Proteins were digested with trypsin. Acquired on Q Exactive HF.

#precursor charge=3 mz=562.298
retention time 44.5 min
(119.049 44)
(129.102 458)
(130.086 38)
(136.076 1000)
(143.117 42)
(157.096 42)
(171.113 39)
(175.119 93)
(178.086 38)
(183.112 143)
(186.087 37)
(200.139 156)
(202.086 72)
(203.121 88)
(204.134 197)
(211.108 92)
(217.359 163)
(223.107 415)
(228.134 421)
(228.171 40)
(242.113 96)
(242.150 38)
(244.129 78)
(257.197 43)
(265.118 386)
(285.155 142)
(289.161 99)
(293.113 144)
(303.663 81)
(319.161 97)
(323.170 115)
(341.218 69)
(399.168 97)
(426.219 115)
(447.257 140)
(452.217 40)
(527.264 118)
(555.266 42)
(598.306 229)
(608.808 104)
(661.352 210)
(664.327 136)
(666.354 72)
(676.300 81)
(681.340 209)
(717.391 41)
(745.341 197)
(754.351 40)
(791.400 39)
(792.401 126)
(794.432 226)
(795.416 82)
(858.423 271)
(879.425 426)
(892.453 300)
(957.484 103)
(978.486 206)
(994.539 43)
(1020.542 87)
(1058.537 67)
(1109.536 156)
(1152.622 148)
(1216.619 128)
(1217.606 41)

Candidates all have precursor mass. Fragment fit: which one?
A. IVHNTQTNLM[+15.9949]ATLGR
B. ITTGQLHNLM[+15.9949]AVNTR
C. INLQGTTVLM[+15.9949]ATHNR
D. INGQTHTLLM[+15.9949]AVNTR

C. Series b and y, matched ions: 1 for A, 1 for B, 13 for C and 3 for D.

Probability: 99%
Identified fragments:
- 175.119: y1
- 289.161: y2
- 426.219: y3
- 527.264: y4
- 598.306: y5
- 745.341: y6
- 858.423: y7
- 957.484: y8
- 1058.537: y9
- 1216.619: y11
- 608.808: y11^2
- 228.134: b2
- 341.218: b3
- 681.340: y6-CH4SO
- 994.539: y9-CH4SO
- 664.327: y12-NH3^2
- 211.108: b2-NH3
- 200.139: a2
Likely interfering peptide: YEQGVMVSMVDKDGK, charge 3, m/z 562.60; its peaks: y2 204.134, b2 293.113, y3 319.161, y4 447.257, y6 661.352, y8 879.425, y9 978.486, y10 1109.536